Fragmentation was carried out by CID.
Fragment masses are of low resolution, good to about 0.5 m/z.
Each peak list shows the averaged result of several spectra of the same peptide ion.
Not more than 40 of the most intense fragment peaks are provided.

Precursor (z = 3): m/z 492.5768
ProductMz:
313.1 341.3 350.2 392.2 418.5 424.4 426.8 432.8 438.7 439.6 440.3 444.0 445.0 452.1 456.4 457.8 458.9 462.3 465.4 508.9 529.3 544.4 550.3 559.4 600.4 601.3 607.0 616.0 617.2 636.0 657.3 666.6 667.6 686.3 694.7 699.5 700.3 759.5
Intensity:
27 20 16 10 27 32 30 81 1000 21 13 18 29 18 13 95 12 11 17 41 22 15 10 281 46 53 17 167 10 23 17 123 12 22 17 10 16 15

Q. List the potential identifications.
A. SGTLTTSEVAHNMK
Posterior probability: 99%

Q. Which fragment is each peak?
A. y(4) = 529.3 | y(5) = 600.4 | y(9)^2+ = 508.9 | y(10)^2+ = 559.4 | y(11)^2+ = 616.0 | y(12)^2+ = 666.6 | b(9)^2+ = 438.7 | y(13)-H2O^3+ or y(8)^2+ = 457.8

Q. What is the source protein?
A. Elongation factor 2 (eft201, O14460), residues 466 to 479.

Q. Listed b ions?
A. b9.

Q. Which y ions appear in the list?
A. y4, y5, y9, y10, y11 and y12.